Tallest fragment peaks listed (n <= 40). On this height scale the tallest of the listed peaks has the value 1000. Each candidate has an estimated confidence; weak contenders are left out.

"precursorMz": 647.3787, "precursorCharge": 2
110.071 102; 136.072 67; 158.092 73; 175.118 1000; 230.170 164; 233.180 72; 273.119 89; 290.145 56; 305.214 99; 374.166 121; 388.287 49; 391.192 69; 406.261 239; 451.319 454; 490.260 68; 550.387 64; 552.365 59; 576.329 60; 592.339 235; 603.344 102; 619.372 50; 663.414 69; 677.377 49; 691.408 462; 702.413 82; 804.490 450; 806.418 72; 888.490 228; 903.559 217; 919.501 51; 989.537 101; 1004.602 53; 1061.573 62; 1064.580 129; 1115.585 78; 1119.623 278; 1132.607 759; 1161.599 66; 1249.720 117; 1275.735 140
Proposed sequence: (+304.21)-TWVLVTDR (confidence 0.99)
Mods: a TMTpro tag on the N-terminus | Bonds covered: 7 of 7 | From protein: Titin (Ttn, A2ASS6) | Order not shown by the fragments: none
Matched peaks: y_1 (175.118); b_3 (691.408); b_4 (804.490); b_7 (1119.623); b_1 (406.261); b_2 (592.339); y_7 (888.490); b_5 (903.559); y_3-NH3 (374.166); y_5 (603.344); intact tag (305.214); y_2-NH3 (273.119); y_6 (702.413); y_1-NH3 (158.092); y_3 (391.192); a_3 (663.414); y_4 (490.260); y_2 (290.145); b_6 (1004.602)

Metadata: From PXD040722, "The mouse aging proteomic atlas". The sample was sourced from Mus musculus. Digestion of the proteins employed trypsin. Acquisition was done on Orbitrap Fusion Lumos.